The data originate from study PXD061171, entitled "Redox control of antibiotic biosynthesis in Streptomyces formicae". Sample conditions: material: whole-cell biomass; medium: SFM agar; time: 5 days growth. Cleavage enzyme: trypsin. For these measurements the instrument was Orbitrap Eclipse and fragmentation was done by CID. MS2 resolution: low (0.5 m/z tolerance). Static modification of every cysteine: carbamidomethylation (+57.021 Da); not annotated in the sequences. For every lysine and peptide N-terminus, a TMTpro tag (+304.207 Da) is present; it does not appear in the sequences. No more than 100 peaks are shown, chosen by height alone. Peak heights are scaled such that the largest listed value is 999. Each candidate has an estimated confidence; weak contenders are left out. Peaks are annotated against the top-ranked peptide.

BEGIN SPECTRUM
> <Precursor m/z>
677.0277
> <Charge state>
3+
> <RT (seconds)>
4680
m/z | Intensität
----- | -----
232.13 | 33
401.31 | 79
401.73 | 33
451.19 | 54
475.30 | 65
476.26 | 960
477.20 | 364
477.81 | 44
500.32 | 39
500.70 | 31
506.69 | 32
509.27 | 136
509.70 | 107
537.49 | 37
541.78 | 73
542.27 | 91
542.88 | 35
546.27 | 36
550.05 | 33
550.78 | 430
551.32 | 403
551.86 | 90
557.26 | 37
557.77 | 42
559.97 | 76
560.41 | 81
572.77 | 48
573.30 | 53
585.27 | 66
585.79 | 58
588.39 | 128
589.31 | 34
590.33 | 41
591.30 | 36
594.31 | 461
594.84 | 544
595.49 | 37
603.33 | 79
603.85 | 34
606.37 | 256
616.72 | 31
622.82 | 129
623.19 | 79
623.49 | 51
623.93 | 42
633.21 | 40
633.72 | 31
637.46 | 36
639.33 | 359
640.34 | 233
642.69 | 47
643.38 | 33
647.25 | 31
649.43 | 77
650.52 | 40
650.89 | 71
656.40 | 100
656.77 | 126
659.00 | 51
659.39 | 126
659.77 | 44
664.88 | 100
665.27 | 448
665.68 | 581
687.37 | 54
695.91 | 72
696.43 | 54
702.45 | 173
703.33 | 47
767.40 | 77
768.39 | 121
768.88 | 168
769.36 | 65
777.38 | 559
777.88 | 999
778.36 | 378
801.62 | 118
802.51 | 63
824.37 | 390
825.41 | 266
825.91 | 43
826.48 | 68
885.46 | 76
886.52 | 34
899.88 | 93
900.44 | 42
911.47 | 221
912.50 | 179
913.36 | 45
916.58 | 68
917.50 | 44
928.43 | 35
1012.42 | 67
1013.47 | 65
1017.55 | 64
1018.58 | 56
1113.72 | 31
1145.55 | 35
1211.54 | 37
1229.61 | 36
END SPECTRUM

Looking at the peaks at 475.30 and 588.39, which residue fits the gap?
A gap of 113.09 fits leucine or isoleucine (L/I), residue mass 113.08.

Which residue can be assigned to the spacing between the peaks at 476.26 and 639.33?
The gap equals 163.07 and corresponds to tyrosine (Y), which has a residue mass of 163.06.

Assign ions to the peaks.
232.13 y2 +GR, 476.26 y4 +PF, 639.33 y5 +Y, 767.40 y6 +Q, 824.37 y7 +G, 911.47 y8 +S, 1012.42 y9 +T, 557.26 y10^2 +T, 475.30 b2 +GL, 588.39 b3 +I, 702.45 b4 +N, 801.62 b5 +V, 916.58 b6 +D, 1017.55 b7 +T, 509.27 b7^2, 603.33 b9^2 +TS, 695.91 b11^2 +GQ, 777.38 b12^2 +Y, 899.88 b14^2 +PF, 550.78 b8-H2O^2, 594.31 b9-H2O^2, 622.82 b10-H2O^2, 768.39 b12-H2O^2, 560.41 a3, 477.20 y4 iso1, 589.31 b3 iso1, 703.33 b4 iso1, 802.51 b5 iso1, 825.41 y7 iso1, 917.50 b6 iso1

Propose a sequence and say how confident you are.
GLINVDTTSGQYPFGR
Chance of being right: 99%

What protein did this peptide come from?
Streptogrisin-C (Serine protease C) (SGPC) (KY5_0717, A0A291Q2M1), residues 79 to 94.

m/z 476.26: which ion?
It is y4 at m/z 476.26: the last 4 residues (PFGR), charge 1+.